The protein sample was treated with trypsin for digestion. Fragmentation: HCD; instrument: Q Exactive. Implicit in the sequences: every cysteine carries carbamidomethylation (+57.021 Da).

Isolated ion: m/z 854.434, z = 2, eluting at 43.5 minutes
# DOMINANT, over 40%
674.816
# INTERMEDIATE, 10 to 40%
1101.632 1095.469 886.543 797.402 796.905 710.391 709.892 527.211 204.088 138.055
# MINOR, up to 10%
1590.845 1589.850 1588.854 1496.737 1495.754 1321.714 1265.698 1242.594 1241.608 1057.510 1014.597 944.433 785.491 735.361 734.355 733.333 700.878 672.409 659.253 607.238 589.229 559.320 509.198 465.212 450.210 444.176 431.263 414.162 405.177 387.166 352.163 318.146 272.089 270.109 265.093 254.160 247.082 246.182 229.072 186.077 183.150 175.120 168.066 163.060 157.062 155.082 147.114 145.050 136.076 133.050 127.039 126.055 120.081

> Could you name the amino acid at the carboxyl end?
Residue: lysine (K).

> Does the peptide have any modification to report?
No modifications to list.

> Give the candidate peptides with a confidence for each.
{"SSDPGYSQTLLQNAVK": "99%"}

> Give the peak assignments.
- 136.08: imm Y
- 147.11: y1+
- 157.06: b2-H2O+
- 246.18: y2+
- 270.11: DPG internal
- 272.09: b3-H2O+
- 318.15: PGY internal
- 405.18: PGYS internal
- 431.26: y4+
- 444.18: b5+
- 559.32: y5+
- 589.23: b6-H2O+
- 607.24: b6+
- 672.41: y6+
- 700.88: y13-H2O++
- 709.89: y13++
- 710.39: y13++ iso1
- 785.49: y7+
- 886.54: y8+
- 1014.60: y9+
- 1101.63: y10+
- 1321.71: y12+

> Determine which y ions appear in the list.
y1, y2, y4, y5, y6, y7, y8, y9, y10, y12 and y13.